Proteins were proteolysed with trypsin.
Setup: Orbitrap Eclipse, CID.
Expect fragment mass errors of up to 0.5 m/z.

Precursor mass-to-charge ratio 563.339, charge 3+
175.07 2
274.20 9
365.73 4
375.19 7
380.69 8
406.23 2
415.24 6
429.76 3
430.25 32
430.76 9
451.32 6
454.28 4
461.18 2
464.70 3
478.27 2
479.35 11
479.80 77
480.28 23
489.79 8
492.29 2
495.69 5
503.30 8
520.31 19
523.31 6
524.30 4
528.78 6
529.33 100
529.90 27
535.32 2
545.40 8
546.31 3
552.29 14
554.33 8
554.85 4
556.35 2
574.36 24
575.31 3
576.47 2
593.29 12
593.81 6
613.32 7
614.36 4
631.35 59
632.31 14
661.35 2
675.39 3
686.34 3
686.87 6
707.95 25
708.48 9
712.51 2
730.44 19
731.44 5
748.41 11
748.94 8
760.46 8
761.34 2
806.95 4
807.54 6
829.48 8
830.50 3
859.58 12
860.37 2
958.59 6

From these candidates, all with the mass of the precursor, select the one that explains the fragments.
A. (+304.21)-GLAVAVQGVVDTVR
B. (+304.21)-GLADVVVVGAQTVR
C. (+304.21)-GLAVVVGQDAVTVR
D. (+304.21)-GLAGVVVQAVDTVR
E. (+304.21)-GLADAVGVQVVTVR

Option: B; peptide: (+304.21)-GLADVVVVGAQTVR.

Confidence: firm
Annotation:
- y1, 175.07
- y2, 274.20
- y7(2+), 365.73
- y3, 375.19
- y8(2+), 415.24
- b6(2+), 430.25
- y9(2+), 464.70
- b7(2+), 479.80
- y4, 503.30
- b8-H2O(2+), 520.31
- b8(2+), 529.33
- y5-H2O, 556.35
- y5, 574.36
- y5 isotope, 575.31
- b10(2+), 593.29
- y6-H2O, 613.32
- y6, 631.35
- y6 isotope, 632.31
- b4, 661.35
- b12(2+), 707.95
- y7, 730.44
- y7 isotope, 731.44
- b13-H2O(2+), 748.41
- b5, 760.46
- b5 isotope, 761.34
- y8, 829.48
- y8 isotope, 830.50
- b6, 859.58
- b7, 958.59